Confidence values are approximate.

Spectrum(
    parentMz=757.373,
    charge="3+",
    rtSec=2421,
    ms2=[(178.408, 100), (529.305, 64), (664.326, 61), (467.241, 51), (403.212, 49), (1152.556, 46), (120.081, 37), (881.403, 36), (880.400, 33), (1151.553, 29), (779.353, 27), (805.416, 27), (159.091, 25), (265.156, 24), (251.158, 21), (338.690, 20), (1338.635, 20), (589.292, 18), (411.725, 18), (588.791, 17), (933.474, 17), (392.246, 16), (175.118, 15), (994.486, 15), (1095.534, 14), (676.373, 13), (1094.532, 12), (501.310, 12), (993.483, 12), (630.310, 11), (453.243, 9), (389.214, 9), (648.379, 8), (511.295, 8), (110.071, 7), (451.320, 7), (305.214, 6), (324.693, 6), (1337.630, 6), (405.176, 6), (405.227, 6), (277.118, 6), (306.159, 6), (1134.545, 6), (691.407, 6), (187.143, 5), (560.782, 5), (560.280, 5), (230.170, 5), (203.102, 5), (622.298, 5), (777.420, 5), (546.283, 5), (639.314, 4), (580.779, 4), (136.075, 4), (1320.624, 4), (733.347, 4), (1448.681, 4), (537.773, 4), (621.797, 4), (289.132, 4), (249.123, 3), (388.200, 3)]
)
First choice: (+304.21)-SHFEQWGTLTDC(+57.02)VVMR, 99%
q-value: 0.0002
Peaks accounted for:
110.071 → imm H
120.081 → imm F
159.091 → imm W
175.118 → y1
249.123 → int(FE-CO)
265.156 → b2++
277.118 → int(FE)
289.132 → y2-NH3
305.214 → tag ion
306.159 → y2
338.690 → b3++
388.200 → y3-NH3
392.246 → b1
403.212 → b4++
405.176 → int(FEQ)
405.227 → y3
467.241 → b5++
501.310 → a2
511.295 → b2-H2O
529.305 → b2
560.280 → b6++
560.782 → b6++ 13C
588.791 → b7++
589.292 → b7++ 13C
630.310 → b8-H2O++
639.314 → b8++
648.379 → a3
664.326 → y5
676.373 → b3
733.347 → y12++
777.420 → a4
779.353 → y6
805.416 → b4
880.400 → y7
881.403 → y7 13C
933.474 → b5
993.483 → y8
1094.532 → y9
1095.534 → y9 13C
1151.553 → y10
1337.630 → y11

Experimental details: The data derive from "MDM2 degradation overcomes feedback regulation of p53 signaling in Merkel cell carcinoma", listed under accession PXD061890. In terms of species, the sample is from Homo sapiens. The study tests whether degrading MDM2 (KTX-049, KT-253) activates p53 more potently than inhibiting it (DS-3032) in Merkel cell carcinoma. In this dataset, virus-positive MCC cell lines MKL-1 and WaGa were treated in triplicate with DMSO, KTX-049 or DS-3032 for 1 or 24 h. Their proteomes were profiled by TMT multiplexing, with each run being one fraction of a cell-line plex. Proteins were proteolysed with trypsin. MS2 spectra: HCD, acquired on Orbitrap Fusion Lumos.